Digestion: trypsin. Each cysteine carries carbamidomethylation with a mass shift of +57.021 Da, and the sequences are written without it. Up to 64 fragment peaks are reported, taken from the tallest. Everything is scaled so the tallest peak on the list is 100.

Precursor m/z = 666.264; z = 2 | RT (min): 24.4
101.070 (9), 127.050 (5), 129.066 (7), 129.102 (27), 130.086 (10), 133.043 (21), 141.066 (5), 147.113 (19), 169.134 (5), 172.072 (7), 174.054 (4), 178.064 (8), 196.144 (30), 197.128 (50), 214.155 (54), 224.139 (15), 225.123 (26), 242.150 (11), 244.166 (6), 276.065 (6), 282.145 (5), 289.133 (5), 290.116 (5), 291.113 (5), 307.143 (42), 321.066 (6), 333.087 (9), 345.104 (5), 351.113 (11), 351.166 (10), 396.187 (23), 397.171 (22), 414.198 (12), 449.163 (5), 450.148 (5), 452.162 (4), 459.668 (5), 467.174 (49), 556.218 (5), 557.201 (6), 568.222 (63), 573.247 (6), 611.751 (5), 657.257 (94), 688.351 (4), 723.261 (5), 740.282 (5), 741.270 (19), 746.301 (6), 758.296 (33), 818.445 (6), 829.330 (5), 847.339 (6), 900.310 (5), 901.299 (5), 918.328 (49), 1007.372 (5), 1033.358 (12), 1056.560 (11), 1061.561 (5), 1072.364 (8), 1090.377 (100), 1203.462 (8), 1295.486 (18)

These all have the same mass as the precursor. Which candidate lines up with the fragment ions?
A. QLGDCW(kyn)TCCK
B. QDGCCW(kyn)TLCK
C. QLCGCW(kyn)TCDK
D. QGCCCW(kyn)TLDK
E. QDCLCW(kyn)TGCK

(A)

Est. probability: 90%
Marked peaks: 147.113 y1 | 307.143 y2 | 467.174 y3 | 568.222 y4 | 758.296 y5 | 918.328 y6 | 459.668 y6^2 | 1033.358 y7 | 1090.377 y8 | 1203.462 y9 | 242.150 b2 | 414.198 b4 | 129.102 y1-H2O | 130.086 y1-NH3 | 289.133 y2-H2O | 290.116 y2-NH3 | 449.163 y3-H2O | 450.148 y3-NH3 | 740.282 y5-H2O | 741.270 y5-NH3 | 900.310 y6-H2O | 901.299 y6-NH3 | 1072.364 y8-H2O | 224.139 b2-H2O | 225.123 b2-NH3 | 282.145 b3-NH3 | 396.187 b4-H2O | 397.171 b4-NH3 | 556.218 b5-H2O | 557.201 b5-NH3 | 746.301 b6-H2O | 847.339 b7-H2O | 1007.372 b8-H2O | 101.070 a1 | 214.155 a2 | 657.257 prec-H2O^2 | 276.065 int DC | 321.066 int CC | 333.087 int GDC | 351.113 int CW(kyn) | 452.162 int CW(kyn)T | 133.043 imm C(cam)